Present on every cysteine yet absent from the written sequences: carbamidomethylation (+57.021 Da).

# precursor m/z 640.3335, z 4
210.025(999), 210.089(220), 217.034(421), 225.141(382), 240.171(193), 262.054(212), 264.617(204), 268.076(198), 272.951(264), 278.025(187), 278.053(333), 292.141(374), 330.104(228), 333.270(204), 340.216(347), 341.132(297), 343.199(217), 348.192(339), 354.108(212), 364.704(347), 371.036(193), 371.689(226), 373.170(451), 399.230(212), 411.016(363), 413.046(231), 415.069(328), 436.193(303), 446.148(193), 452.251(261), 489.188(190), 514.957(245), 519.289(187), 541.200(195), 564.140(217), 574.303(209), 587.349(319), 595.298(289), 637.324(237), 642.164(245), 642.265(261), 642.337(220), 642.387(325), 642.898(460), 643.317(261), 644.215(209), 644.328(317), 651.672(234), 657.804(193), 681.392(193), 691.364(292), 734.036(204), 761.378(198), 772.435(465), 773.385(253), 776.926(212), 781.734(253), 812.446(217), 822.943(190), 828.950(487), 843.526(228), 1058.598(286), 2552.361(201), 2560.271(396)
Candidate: SLGSIDNTNNEEILDRWLELVK, 60%
Observed mass: 2557.305 Da
What each peak is: 514.957: y12+++, 642.898: y10++, 828.950: y13++, 1058.598: y8

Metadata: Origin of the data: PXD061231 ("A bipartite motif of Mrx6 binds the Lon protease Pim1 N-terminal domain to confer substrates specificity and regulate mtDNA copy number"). This one is from Saccharomyces cerevisiae. The digestion used trypsin. The instrument was impact II. Fragment peaks have been charge-reduced to 1+ wherever their charge could be determined.